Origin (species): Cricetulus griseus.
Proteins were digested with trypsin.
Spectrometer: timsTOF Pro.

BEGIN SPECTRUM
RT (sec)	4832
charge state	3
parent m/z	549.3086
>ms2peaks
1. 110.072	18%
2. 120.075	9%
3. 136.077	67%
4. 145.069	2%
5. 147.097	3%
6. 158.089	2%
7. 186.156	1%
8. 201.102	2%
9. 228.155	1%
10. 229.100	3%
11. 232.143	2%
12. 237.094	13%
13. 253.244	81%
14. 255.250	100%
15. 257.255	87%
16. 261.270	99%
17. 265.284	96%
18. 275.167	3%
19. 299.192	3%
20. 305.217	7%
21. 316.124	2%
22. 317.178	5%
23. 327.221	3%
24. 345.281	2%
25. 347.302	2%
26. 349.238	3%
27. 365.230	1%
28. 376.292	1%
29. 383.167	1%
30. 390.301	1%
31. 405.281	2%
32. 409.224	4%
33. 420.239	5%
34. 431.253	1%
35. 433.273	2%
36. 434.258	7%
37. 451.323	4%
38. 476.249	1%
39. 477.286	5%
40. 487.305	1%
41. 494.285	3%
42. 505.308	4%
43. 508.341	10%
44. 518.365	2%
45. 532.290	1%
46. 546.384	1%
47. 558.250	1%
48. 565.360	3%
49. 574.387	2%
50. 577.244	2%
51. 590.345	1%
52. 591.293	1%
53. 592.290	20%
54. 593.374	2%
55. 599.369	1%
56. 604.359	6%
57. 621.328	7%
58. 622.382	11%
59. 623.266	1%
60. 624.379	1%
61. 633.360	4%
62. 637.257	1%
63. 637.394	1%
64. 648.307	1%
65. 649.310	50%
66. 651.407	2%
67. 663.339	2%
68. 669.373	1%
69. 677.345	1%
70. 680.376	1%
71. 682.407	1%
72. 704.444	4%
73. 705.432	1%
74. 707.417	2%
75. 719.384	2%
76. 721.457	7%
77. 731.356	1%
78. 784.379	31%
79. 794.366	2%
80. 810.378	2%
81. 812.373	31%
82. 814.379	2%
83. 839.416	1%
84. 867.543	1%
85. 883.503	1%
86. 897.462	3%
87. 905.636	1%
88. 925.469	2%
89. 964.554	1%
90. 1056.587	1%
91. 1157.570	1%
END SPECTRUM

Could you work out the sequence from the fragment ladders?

The precursor at m/z 549.3086, charge 3+, has a neutral mass of 1644.904 Da.

The y ladder begins at 19.018 (water plus a proton) and is read from the C-terminus:
y1 451.323: +432.305 = K(+304.21)
y2 508.341: +57.018 = G
y3 622.382: +114.041 = N
y4 721.457: +99.075 = V
Gap between the last y ion and the whole peptide (MH+): 924.45 = residues not identified by this step

b ladder from the N-terminus, baseline proton = 1.007:
b1 420.239: +419.232 = D with the terminal +304.21
b3 592.290: +172.051 = maybe D + G; order not shown
b4 649.310: +57.020 = G
b5 812.373: +163.063 = Y
b6 925.469: +113.096 = L/I

Together the steps give (+304.21)-D[172.051]GYLVNGK(+304.21), with each open stretch written as its mass. Any L could be I.

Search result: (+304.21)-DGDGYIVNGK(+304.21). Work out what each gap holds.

172.051: GD, 172.048 by calculation
The peptide's calculated mass is 1644.897 Da.

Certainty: 0.99
Assigned peaks:
* 136.077 = immonium Y
* 420.239 = b1
* 451.323 = y1
* 508.341 = y2
* 592.290 = b3
* 622.382 = y3
* 649.310 = b4
* 721.457 = y4
* 784.379 = a5
* 794.366 = b5-H2O
* 812.373 = b5
* 897.462 = a6
* 925.469 = b6